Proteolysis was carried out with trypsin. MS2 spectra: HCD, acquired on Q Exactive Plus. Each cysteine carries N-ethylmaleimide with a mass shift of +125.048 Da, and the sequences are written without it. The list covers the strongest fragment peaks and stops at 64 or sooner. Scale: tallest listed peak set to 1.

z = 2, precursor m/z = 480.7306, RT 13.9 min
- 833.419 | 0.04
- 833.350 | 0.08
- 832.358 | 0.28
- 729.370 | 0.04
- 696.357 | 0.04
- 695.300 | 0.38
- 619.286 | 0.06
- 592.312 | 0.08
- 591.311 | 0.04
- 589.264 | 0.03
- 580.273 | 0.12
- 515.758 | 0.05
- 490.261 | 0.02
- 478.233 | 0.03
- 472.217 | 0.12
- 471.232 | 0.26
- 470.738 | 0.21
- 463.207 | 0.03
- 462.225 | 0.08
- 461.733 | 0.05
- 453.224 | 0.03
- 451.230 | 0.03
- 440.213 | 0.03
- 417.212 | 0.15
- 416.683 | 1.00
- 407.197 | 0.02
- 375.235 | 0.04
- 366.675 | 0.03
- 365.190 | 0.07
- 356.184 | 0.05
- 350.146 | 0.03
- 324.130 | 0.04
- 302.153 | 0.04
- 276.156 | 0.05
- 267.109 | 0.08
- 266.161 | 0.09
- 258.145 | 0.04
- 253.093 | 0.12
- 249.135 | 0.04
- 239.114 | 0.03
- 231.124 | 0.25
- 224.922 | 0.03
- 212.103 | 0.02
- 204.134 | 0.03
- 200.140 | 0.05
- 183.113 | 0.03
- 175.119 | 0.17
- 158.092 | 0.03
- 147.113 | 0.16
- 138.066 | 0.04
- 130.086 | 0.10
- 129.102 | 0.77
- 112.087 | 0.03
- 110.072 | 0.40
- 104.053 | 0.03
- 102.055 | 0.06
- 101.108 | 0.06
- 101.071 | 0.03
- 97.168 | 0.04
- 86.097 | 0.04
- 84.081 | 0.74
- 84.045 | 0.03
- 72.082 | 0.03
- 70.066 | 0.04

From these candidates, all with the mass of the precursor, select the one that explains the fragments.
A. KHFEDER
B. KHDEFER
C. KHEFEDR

Answer: B
Matched b and y ion counts: 5 for A, 7 for B and 5 for C.

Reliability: confident
Fragment matches: 416.68 -> y6^2, 84.08 -> immonium K-17, 110.07 -> immonium H, 695.30 -> y5, 832.36 -> y6, 175.12 -> y1, 580.27 -> y4, 472.22 -> parent-17^2, 266.16 -> b2, 101.11 -> a1, 102.06 -> immonium E, 249.14 -> b2-17, 451.23 -> y3, 84.05 -> immonium E-18, 158.09 -> y1-17, 112.09 -> immonium R-17